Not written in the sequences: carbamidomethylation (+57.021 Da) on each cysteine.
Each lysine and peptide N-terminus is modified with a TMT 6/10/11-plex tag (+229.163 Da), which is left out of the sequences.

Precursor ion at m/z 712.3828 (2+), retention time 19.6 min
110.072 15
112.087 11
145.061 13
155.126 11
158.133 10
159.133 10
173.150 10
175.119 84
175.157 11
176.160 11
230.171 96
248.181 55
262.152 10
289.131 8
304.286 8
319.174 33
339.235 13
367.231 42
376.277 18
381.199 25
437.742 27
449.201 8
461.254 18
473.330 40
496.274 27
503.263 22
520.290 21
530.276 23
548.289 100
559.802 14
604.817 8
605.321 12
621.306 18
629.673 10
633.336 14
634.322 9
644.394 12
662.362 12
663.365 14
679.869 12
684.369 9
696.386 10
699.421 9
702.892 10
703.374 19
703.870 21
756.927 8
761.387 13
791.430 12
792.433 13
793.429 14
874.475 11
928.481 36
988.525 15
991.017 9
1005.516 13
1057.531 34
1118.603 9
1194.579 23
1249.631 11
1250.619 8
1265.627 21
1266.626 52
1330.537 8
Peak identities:
110.072 Imm-H
112.087 Imm-R-NH3
175.119 y1
230.171 intact tag
289.131 y2-NH3
339.235 a1
367.231 b1
381.199 b4^2
437.742 b5^2
496.274 b2
503.263 b6^2
559.802 b7^2
633.336 b3
663.365 y5
703.374 precursor-H2O^2
703.870 precursor-NH3^2
761.387 b4
791.430 y6
874.475 b5
928.481 y7
1005.516 b6
1057.531 y8
1118.603 b7
1249.631 b8
Candidates, best first: {"HEHQLMLMR": "confident"}
PTMs: only the fixed ones
Calculated monoisotopic mass: 1422.7427 Da
Precursor mass error: +5.9 ppm
From protein: Paraspeckle component 1 (Pspc1, Q4KLH4)
Position in protein: 312-320
Organism: Rattus norvegicus
Observed mass: 1422.751 Da
Order taken from the database: none

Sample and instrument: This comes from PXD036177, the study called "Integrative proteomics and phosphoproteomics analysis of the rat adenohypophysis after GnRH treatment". Organism(s): Rattus norvegicus. Experimental condition: material: adenohypophysis; multiplexed conditions: negative control and GnRH (gonadorelin) treated. Cleavage enzyme: trypsin. Note that the data were acquired on Q Exactive HF with HCD fragmentation.